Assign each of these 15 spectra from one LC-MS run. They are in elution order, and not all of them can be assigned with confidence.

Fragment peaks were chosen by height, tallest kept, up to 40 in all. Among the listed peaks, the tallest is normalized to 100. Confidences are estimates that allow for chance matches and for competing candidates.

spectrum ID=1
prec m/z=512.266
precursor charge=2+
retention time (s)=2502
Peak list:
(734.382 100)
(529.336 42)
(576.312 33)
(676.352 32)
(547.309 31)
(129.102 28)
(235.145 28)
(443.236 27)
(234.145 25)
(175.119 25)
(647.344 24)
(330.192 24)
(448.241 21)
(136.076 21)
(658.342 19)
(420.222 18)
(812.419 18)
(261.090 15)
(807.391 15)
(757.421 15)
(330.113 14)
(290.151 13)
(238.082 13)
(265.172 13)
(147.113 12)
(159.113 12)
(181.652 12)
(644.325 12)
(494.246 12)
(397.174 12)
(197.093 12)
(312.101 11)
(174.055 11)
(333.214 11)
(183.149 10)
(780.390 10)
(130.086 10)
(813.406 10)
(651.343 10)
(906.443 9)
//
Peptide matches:
* VW(kyn)SAGVSASR 0.90
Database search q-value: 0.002; Neutral mass: 1022.517 Da
Annotation:
| m/z | ion |
|---|---|
| 175.119 | y1 |
| 290.151 | b2 |
| 420.222 | y4 |
| 576.312 | y6 |
| 647.344 | y7 |
| 734.382 | y8 |
| 906.443 | y9-H2O |

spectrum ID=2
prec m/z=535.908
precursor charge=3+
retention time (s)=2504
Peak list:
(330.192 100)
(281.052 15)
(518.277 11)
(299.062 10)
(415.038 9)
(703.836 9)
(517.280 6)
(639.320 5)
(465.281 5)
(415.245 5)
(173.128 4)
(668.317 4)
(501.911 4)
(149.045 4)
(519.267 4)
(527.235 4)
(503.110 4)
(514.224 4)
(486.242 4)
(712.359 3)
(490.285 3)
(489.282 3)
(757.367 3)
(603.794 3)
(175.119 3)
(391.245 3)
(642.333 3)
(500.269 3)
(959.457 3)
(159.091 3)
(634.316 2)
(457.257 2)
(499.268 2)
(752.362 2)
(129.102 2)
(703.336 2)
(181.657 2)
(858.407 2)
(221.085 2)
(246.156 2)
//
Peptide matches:
* WAGNSMTTN(deam)GVSHSR 0.90
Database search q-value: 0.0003; Neutral mass: 1604.702 Da
Annotation:
| m/z | ion |
|---|---|
| 159.091 | Imm-W |
| 175.119 | y1 |
| 486.242 | y4 |
| 642.333 | y6 |
| 757.367 | y7 |
| 858.407 | y8 |
| 959.457 | y9 |

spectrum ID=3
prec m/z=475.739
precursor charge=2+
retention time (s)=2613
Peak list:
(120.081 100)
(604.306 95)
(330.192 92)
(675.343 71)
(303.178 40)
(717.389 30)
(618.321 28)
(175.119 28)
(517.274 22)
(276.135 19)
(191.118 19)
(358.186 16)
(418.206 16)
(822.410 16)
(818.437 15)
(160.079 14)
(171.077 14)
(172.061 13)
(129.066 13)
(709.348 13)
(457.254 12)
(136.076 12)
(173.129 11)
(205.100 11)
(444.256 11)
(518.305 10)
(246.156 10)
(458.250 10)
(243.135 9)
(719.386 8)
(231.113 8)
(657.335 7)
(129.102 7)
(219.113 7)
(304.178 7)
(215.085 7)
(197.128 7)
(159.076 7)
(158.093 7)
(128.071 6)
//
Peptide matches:
* GAFASVDGAR 0.99
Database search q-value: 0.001; Neutral mass: 949.463 Da
Annotation:
| m/z | ion |
|---|---|
| 120.081 | Imm-F |
| 129.066 | b2 |
| 158.093 | y1-NH3 |
| 159.076 | internal AS |
| 175.119 | y1 |
| 191.118 | internal AF-CO |
| 219.113 | internal AF |
| 246.156 | y2 |
| 276.135 | b3 |
| 303.178 | y3 |
| 418.206 | y4 |
| 517.274 | y5 |
| 604.306 | y6 |
| 657.335 | y7-H2O |
| 675.343 | y7 |
| 822.410 | y8 |

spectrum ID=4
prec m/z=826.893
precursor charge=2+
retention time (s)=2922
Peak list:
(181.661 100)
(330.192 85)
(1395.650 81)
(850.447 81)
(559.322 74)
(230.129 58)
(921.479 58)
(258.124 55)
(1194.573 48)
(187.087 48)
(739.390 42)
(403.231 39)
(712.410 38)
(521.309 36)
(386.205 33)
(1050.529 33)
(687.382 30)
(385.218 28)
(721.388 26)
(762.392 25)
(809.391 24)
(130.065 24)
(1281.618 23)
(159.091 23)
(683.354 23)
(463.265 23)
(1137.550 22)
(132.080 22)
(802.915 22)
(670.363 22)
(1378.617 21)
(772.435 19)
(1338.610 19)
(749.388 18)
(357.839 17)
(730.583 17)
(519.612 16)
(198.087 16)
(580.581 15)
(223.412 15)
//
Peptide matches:
* AWGGSGSEAYQGVQQK 0.90
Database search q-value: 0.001; Neutral mass: 1651.771 Da
Annotation:
| m/z | ion |
|---|---|
| 159.091 | Imm-W |
| 230.129 | a2 |
| 258.124 | b2 |
| 385.218 | y3-H2O |
| 386.205 | y3-NH3 |
| 403.231 | y3 |
| 559.322 | y5 |
| 670.363 | y6-NH3 |
| 687.382 | y6 |
| 850.447 | y7 |
| 921.479 | y8 |
| 1050.529 | y9 |
| 1137.550 | y10 |
| 1194.573 | y11 |
| 1281.618 | y12 |
| 1338.610 | y13 |
| 1378.617 | b14 |
| 1395.650 | y14 |

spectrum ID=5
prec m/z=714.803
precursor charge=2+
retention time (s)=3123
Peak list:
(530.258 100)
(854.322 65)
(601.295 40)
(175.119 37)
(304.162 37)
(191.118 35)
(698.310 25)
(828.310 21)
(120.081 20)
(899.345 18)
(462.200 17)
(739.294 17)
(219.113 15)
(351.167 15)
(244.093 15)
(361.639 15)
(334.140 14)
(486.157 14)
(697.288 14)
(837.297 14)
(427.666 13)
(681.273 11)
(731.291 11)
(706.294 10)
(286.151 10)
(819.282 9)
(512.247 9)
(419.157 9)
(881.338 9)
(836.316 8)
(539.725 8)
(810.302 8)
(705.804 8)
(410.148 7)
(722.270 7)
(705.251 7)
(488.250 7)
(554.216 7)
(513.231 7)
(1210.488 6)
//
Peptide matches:
* AFDQIDNAPEER with an aluminium ion in place of three protons (+23.958 Da) (unlocalised) 0.90
Neutral mass: 1427.591 Da
Annotation:
| m/z | ion |
|---|---|
| 120.081 | Imm-F |
| 175.119 | y1 |
| 191.118 | a2 |
| 219.113 | b2 |
| 244.093 | internal DQ |
| 286.151 | y2-H2O |
| 304.162 | y2 |
| 334.140 | b3 |
| 427.666 | y7²⁺ |
| 462.200 | b4 |
| 512.247 | y4-H2O |
| 513.231 | y4-NH3 |
| 530.258 | y4 |
| 539.725 | y9-NH3²⁺ |
| 601.295 | y5 |
| 698.310 | y6-NH3 |
| 705.804 | parent-H2O²⁺ |
| 706.294 | parent-NH3²⁺ |
| 810.302 | b7-H2O |
| 828.310 | b7 |
| 836.316 | y7-H2O |
| 837.297 | y7-NH3 |
| 854.322 | y7 |
| 881.338 | b8-H2O |
| 899.345 | b8 |
| 1210.488 | y10 |

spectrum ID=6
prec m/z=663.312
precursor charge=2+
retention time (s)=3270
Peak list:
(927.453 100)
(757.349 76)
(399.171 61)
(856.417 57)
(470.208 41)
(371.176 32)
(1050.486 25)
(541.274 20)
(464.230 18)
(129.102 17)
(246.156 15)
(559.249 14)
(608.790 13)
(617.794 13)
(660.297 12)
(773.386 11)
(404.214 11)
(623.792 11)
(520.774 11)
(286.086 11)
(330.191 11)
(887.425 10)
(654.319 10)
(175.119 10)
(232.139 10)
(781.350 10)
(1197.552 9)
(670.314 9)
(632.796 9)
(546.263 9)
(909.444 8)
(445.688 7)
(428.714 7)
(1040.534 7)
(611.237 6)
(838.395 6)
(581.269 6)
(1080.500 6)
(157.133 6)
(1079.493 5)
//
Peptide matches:
* C(pyrocam)AAIAVSEHGAEK 0.70
Neutral mass: 1324.609 Da
Annotation:
| m/z | ion |
|---|---|
| 129.102 | y1-H2O |
| 286.086 | b3 |
| 371.176 | a4 |
| 399.171 | b4 |
| 404.214 | y4 |
| 428.714 | y8²⁺ |
| 464.230 | y9²⁺ |
| 470.208 | b5 |
| 520.774 | y10²⁺ |
| 541.274 | y5 |
| 670.314 | y6 |
| 757.349 | y7 |
| 856.417 | y8 |
| 909.444 | y9-H2O |
| 927.453 | y9 |
| 1040.534 | y10 |

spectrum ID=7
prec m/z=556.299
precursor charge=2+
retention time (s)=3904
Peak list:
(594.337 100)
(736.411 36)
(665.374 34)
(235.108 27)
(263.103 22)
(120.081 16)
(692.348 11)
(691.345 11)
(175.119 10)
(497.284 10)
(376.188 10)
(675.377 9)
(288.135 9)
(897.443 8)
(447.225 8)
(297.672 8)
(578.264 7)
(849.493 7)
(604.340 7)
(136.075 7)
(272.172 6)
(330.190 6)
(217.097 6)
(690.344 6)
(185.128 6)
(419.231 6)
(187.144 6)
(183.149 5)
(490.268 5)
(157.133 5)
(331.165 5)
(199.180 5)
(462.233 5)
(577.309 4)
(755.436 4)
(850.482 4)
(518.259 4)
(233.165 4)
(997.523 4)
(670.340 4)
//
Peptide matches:
* N(deam)FLAAPPPQR 0.98
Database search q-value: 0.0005; Neutral mass: 1110.583 Da
Annotation:
| m/z | ion |
|---|---|
| 120.081 | Imm-F |
| 157.133 | internal LA-CO |
| 175.119 | y1 |
| 185.128 | internal LA |
| 235.108 | a2 |
| 263.103 | b2 |
| 297.672 | y5²⁺ |
| 376.188 | b3 |
| 419.231 | a4 |
| 447.225 | b4 |
| 490.268 | y9-NH3²⁺ |
| 497.284 | y4 |
| 518.259 | b5 |
| 577.309 | y5-NH3 |
| 594.337 | y5 |
| 665.374 | y6 |
| 736.411 | y7 |
| 849.493 | y8 |

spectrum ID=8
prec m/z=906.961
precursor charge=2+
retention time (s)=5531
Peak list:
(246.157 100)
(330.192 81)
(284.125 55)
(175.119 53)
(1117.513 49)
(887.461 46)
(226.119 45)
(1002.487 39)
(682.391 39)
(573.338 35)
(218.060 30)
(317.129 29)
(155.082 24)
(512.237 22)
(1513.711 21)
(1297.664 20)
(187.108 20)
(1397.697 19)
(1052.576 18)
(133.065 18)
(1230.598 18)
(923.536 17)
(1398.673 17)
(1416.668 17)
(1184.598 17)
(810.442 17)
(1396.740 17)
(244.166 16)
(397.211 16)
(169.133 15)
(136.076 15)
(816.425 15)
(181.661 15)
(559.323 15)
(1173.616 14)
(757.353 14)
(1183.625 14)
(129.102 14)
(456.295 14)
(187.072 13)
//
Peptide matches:
* GC(cam)VVVNMEIQPEAPLR with an M+1 precursor 0.99
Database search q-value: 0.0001; Neutral mass: 1811.907 Da (M+1 peak)
Annotation:
| m/z | ion |
|---|---|
| 175.119 | y1 |
| 218.060 | b2 |
| 317.129 | b3 |
| 456.295 | y4 |
| 682.391 | y6 |
| 810.442 | y7 |
| 923.536 | y8 |
| 1002.487 | b9 |
| 1052.576 | y9 |
| 1183.625 | y10 |
| 1297.664 | y11 |
| 1396.740 | y12 |

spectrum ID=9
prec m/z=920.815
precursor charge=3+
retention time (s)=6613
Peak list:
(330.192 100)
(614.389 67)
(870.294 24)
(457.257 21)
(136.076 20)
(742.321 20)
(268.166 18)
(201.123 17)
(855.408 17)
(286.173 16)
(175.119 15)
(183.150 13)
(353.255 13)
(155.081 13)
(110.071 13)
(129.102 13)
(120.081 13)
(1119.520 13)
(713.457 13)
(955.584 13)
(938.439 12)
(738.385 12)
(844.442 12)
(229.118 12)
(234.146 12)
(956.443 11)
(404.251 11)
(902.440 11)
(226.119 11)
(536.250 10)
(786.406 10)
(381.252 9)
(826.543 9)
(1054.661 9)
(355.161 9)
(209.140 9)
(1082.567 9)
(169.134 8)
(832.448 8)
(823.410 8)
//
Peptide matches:
* HVGFEGDITYSTNNGLVEIVPLGISK with an M+1 precursor 0.85
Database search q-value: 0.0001; Neutral mass: 2759.423 Da (M+1 peak)
Annotation:
| m/z | ion |
|---|---|
| 110.071 | Imm-H |
| 120.081 | Imm-F |
| 129.102 | y1-H2O |
| 136.076 | Imm-Y |
| 209.140 | a2 |
| 234.146 | y2 |
| 268.166 | internal PLG |
| 381.252 | internal PLGI |
| 404.251 | y4 |
| 614.389 | y6 |
| 713.457 | y7 |
| 742.321 | b7 |
| 826.543 | y8 |
| 855.408 | b8 |
| 938.439 | b9-H2O |
| 955.584 | y9 |
| 956.443 | b9 |
| 1054.661 | y10 |
| 1119.520 | b10 |

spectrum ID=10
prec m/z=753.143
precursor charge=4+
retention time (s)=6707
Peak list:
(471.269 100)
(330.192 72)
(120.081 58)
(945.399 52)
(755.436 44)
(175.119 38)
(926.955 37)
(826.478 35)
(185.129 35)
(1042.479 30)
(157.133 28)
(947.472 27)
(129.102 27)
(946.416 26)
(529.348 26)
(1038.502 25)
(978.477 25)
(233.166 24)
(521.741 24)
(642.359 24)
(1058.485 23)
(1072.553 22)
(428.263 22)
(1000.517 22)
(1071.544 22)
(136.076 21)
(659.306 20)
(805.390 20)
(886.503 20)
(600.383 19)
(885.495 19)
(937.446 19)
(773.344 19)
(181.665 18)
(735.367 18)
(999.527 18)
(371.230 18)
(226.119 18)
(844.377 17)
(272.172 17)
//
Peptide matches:
* LALAC(cam)ALVGRPQLVFLDEPTAGM(ox)DAHAR with an M+1 precursor 0.60
Neutral mass: 3008.543 Da (M+1 peak)
Annotation:
| m/z | ion |
|---|---|
| 120.081 | Imm-F |
| 157.133 | a2 |
| 175.119 | y1 |
| 185.129 | b2 |
| 521.741 | y10²⁺ |
| 773.344 | y7 |
| 844.377 | y8 |
| 978.477 | y10-CH4SO |
| 1042.479 | y10 |

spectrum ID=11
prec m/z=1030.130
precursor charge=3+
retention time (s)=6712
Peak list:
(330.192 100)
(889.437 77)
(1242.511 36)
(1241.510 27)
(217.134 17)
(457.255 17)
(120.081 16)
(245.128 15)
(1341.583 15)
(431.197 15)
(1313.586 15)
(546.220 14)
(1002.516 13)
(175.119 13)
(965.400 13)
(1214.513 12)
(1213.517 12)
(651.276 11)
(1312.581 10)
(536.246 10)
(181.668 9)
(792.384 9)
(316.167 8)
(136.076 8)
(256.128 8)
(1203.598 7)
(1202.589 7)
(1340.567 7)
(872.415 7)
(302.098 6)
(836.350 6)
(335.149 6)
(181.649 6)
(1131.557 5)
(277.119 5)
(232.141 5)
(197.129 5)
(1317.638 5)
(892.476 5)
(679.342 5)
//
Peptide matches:
* YRTDNGEEFEVPFADDAEIPGTWLC(cam)R with an M+1 precursor 0.65
Neutral mass: 3087.368 Da (M+1 peak)
Annotation:
| m/z | ion |
|---|---|
| 120.081 | Imm-F |
| 136.076 | Imm-Y |
| 175.119 | y1 |
| 256.128 | internal PGT |
| 302.098 | internal ADD |
| 316.167 | internal PFA |
| 335.149 | y2 |
| 536.246 | b4 |
| 546.220 | internal PFADD |
| 792.384 | y6 |
| 836.350 | b7 |
| 872.415 | y7-NH3 |
| 889.437 | y7 |
| 965.400 | b8 |
| 1002.516 | y8 |
| 1131.557 | y9 |
| 1202.589 | y10 |
| 1203.598 | y10 M+1 |
| 1213.517 | a10 |
| 1214.513 | a10 M+1 |
| 1241.510 | b10 |
| 1242.511 | b10 M+1 |
| 1312.581 | a11 |
| 1313.586 | a11 M+1 |
| 1317.638 | y11 |
| 1340.567 | b11 |

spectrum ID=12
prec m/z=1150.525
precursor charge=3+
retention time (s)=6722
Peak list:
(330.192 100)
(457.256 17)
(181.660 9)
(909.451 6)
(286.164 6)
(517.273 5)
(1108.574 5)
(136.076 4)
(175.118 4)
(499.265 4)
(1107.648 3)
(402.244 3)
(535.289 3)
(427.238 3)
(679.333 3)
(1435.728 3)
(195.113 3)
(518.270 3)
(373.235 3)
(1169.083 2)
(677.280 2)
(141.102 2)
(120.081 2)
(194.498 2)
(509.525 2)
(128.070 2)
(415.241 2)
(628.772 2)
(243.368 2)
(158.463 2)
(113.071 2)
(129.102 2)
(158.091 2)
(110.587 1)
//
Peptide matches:
* IAFGEPIC(cam)TADYASTDADDPMVTFELTDQVR with an M+1 precursor 0.60
Neutral mass: 3448.553 Da (M+1 peak)
Annotation:
| m/z | ion |
|---|---|
| 120.081 | Imm-F |
| 136.076 | Imm-Y |
| 158.091 | y1-NH3 |
| 175.118 | y1 |
| 402.244 | y3 |
| 499.265 | y4-H2O |
| 517.273 | y4 |
| 518.270 | b5 |
| 1108.574 | y9 |
| 1435.728 | y12 |

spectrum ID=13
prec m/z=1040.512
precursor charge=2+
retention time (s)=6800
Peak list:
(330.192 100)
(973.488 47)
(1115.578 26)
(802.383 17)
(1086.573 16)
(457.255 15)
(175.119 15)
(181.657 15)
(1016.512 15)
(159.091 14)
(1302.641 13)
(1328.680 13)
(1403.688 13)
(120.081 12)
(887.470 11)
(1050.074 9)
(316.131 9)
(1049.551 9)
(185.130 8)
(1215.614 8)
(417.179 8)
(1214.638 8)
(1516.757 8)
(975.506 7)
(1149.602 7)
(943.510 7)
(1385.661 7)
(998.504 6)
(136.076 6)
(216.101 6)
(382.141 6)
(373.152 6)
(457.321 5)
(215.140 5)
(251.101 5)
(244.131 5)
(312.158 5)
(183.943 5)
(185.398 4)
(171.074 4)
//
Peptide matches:
* WETFLTSELPGW(diox)LQANR 0.80
Neutral mass: 2079.009 Da
Annotation:
| m/z | ion |
|---|---|
| 120.081 | Imm-F |
| 159.091 | Imm-W |
| 175.119 | y1 |
| 316.131 | b2 |
| 373.152 | internal PGW(diox) |
| 417.179 | b3 |
| 802.383 | y6-NH3 |
| 973.488 | y8 |
| 1086.573 | y9 |
| 1215.614 | y10 |
| 1302.641 | y11 |
| 1403.688 | y12 |

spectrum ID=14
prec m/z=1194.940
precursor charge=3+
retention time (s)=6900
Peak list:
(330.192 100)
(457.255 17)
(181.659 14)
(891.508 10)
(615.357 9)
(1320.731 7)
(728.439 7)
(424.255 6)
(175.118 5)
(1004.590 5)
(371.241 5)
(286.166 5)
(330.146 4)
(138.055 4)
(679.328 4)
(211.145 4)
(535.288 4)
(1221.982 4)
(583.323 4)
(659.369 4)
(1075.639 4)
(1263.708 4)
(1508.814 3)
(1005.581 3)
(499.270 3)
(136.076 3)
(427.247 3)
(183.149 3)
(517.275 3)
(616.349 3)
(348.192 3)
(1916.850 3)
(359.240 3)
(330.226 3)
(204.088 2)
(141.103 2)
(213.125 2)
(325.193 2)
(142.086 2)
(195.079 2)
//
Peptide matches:
* ALYELGMTGIPIVNVNN(deam)NC(cam)STGSTALYLGAQAIR 0.20
* ALYELGMTGIPIVN(deam)VNNNC(cam)STGSTALYLGAQAIR 0.20
* ALYELGMTGIPIVNVN(deam)NNC(cam)STGSTALYLGAQAIR 0.20
* ALYELGMTGIPIVNVNNNC(cam)STGSTALYLGAQAIR with an M+1 precursor 0.15
A deamidated peptide is hard to tell from a heavier isotope of the unmodified one.
Neutral mass: 3581.798 Da
Annotation under the best match:
| m/z | ion |
|---|---|
| 136.076 | Imm-Y |
| 175.118 | y1 |
| 348.192 | b3 |
| 359.240 | y3 |
| 424.255 | internal PIVN |
| 615.357 | y6 |
| 728.439 | y7 |
| 891.508 | y8 |
| 1004.590 | y9 |
| 1075.639 | y10 |
| 1263.708 | y12 |
| 1320.731 | y13 |
| 1508.814 | y15 |

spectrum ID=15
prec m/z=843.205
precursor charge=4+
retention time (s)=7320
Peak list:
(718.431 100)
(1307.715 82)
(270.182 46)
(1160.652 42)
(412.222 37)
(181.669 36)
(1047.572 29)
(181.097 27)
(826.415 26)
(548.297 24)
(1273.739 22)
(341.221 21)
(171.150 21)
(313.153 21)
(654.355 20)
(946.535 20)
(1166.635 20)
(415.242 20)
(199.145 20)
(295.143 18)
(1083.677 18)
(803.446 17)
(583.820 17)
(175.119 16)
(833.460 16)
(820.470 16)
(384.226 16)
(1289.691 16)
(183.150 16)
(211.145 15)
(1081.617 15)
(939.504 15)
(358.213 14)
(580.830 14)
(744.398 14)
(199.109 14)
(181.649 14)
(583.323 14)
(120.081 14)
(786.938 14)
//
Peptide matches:
* VVAAPFDPAVGAALAAAGTNPTVPTYLDPSLFVR with an M+1 precursor 0.90
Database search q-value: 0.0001; Neutral mass: 3368.791 Da (M+1 peak)
Annotation:
| m/z | ion |
|---|---|
| 120.081 | Imm-F |
| 171.150 | a2 |
| 175.119 | y1 |
| 181.097 | internal PT-H2O |
| 199.109 | internal PT |
| 199.145 | b2 |
| 270.182 | b3 |
| 295.143 | internal TNP-H2O |
| 313.153 | internal TNP |
| 341.221 | b4 |
| 412.222 | internal NPTV |
| 654.355 | y11²⁺ |
| 718.431 | y6 |
| 833.460 | y7 |
| 946.535 | y8 |
| 1166.635 | b13 |
| 1289.691 | y11-H2O |
| 1307.715 | y11 |

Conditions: Origin (species): Mycobacterium tuberculosis H37Rv. Cultures induced with anhydrotetracycline 36 h, labelled with azidohomoalanine 12 h; newly synthesized proteins captured on alkyne click-chemistry resin, on-column trypsin digestion; label-free LC-MS/MS on Orbitrap Eclipse. Peptides were produced with trypsin as the protease. MS/MS acquired on Orbitrap Eclipse.